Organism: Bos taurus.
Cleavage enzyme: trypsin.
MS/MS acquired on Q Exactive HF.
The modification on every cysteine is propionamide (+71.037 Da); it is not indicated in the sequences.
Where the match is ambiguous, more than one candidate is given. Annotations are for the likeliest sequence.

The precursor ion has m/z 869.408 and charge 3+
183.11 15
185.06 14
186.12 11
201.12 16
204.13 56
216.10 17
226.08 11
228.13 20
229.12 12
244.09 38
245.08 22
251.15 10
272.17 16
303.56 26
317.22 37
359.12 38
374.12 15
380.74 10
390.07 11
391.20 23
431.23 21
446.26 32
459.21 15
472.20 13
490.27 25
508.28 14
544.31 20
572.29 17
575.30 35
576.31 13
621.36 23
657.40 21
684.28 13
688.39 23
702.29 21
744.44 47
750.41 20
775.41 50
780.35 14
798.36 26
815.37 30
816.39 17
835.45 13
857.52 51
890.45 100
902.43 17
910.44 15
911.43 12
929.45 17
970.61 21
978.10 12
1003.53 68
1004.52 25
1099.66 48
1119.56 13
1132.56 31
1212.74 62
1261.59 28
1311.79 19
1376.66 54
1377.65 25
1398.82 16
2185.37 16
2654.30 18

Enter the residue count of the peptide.
It contains 23 residues.

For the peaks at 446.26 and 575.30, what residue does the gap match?
A residue mass of 129.04, that of glutamate (E), matches the observed gap of 129.04.

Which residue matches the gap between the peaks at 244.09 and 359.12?
The two peaks differ by 115.03; this matches aspartate (D), residue mass 115.03.

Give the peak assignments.
204.13 = y2 +GK, 317.22 = y3 +L, 446.26 = y4 +E, 575.30 = y5 +E, 688.39 = y6 +L, 775.41 = y7 +S, 890.45 = y8 +D, 1003.53 = y9 +L, 1132.56 = y10 +E, 1261.59 = y11 +E, 1376.66 = y12 +D, 244.09 = b2 +NE, 359.12 = b3 +D, 472.20 = b4 +L, 702.29 = b6 +TE, 815.37 = b7 +L, 186.12 = y2-H2O, 226.08 = b2-H2O, 684.28 = b6-H2O, 798.36 = b7-NH3, 910.44 = b8-H2O, 911.43 = b8-NH3, 216.10 = a2, 183.11 = int(SL-H2O), 201.12 = int(SL), 228.13 = int(LN), 229.12 = int(DL), 245.08 = int(ED), 374.12 = int(DEE)

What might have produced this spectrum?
{"NEDLTELLNGMDEELDSLEELGK": "99%"}

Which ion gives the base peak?
m/z 890.45: y8, the last 8 residues (DSLEELGK), charge 1+.

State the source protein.
Ankyrin 3 (ANK3, A0AAA9RXF1), residues 1097 to 1119.